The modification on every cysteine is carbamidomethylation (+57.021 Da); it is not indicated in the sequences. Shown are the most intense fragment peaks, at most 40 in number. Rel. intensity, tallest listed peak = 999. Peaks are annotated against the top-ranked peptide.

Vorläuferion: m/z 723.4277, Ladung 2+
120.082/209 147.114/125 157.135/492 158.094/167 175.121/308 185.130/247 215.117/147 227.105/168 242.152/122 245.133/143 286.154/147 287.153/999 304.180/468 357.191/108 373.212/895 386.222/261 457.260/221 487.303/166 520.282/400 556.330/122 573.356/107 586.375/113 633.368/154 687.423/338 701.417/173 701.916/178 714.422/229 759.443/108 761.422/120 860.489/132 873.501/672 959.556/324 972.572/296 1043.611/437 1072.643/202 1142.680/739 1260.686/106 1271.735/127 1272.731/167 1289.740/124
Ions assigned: 175.121 is y1 +R; 487.303 is y5; 586.375 is y6 +V; 687.423 is y7 +T; 873.501 is y8 +W; 972.572 is y9 +V; 1043.611 is y10 +A; 1142.680 is y11 +V; 304.180 is b2 +FR; 573.356 is b5 +VAV; 759.443 is b6 +W; 860.489 is b7 +T; 959.556 is b8 +V; 1072.643 is b9 +L; 1271.735 is b12 +AAG; 158.094 is y1-NH3; 215.117 is y2-NH3; 286.154 is y3-NH3; 357.191 is y4-NH3; 287.153 is b2-NH3; 386.222 is b3-NH3; 457.260 is b4-NH3; 556.330 is b5-NH3; 714.422 is parent-H2O^2; 157.135 is internal LA-CO; 185.130 is internal LA; 120.082 is imm. F; 1272.731 is b12 iso1
Candidates, best first: {"FRVAVWTVLAAGR": "99%"}
Molecular formula: C68H108N20O15; Intensity explained: 75%; Cleavages seen: 9 of 12; Taxon: Homo sapiens; Observed mass: 1444.841 Da; Order taken from the database: F1-R2, A10-G12

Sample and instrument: The biological material was derived from Homo sapiens. The protease here was trypsin. The method of fragmentation was HCD.